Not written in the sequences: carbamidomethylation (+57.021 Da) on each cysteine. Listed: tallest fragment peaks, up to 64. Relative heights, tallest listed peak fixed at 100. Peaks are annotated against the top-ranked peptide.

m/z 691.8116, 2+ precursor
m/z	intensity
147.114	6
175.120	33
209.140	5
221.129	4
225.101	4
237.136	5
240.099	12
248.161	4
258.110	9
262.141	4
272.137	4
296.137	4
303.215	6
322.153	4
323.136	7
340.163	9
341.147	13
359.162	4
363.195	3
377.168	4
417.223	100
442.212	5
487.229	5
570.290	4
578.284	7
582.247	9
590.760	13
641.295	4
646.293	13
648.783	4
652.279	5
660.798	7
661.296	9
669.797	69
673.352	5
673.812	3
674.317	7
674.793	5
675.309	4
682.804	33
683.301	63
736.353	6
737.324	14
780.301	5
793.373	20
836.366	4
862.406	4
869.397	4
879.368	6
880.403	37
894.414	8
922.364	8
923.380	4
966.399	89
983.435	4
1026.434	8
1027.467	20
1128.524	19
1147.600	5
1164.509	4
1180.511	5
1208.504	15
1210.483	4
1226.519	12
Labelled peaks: {"175.120": "y1 +R", "417.223": "y4 +AGN", "646.293": "y7 +GGD", "1180.511": "y11", "590.760": "y11^2", "641.295": "y12^2 +T", "340.163": "b3 +TTH", "487.229": "b4 +F", "737.324": "b6 +VE[+21.9819]", "966.399": "b9 +GGD", "1208.504": "b12 +AGN", "272.137": "y2-17", "780.301": "y8-17", "879.368": "y9-17", "1026.434": "y10-17", "582.247": "y11-17^2", "322.153": "b3-18", "682.804": "precursor-18^2", "683.301": "precursor-17^2"}
Proposed peptide: TTHFVEGGDAGNR and a sodium ion in place of a proton (+21.982 Da), position not fixed by the fragments (fairly high)
From protein: Large ribosomal subunit protein uL30 (RPL7, P18124)
Location: 224-236
Organism: Homo sapiens
Neutral mass: 1381.609 Da

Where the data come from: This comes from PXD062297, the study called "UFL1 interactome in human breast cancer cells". Origin (species): Homo sapiens. Sample conditions: strain: MDA-MB-231; material: cells; genotype: stable expression of Flag-UFL1; treatment: MG132; anti-Flag pull-down of Flag-UFL1; time: 6 h MG132; extract: anti-Flag immunoprecipitate, in-gel tryptic digest. Protein cleavage by trypsin. Measured on Q Exactive (HCD).